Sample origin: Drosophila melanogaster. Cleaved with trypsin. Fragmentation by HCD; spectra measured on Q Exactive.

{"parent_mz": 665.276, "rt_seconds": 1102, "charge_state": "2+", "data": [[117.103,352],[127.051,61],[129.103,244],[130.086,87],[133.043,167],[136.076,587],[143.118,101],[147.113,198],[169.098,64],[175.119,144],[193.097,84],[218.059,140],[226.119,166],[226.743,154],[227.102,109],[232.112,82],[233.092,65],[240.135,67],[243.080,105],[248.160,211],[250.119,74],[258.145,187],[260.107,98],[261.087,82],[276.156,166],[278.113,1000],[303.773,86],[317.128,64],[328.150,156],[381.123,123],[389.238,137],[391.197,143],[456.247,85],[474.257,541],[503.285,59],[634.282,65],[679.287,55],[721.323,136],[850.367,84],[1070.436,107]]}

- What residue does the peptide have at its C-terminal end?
  K, lysine.

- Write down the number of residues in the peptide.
  Peptide length = 11 residues.

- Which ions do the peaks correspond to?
  147.113 -> y1 +K | 248.160 -> y2 +T | 474.257 -> y4 +PE | 634.282 -> y5 +C(+57.02) | 721.323 -> y6 +S | 850.367 -> y7 +E | 1070.436 -> y9 +GY | 260.107 -> b2 +VC(+57.02) | 317.128 -> b3 +G | 129.103 -> y1-H2O | 130.086 -> y1-NH3 | 456.247 -> y4-H2O | 232.112 -> a2 | 328.150 -> int(PET) | 381.123 -> int(C(+57.02)GY) | 133.043 -> C(cam) immonium | 136.076 -> Y immonium

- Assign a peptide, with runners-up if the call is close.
  #1 VC(+57.02)GYESC(+57.02)PETK [0.99]

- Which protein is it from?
  Alpha-mannosidase (LManIV, Q9VLI1), residues 24 to 34.

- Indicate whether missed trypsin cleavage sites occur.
  Count: 0.

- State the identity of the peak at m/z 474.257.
  The peak at m/z 474.257 comes from y4, that is, the last 4 residues (PETK), charge 1+.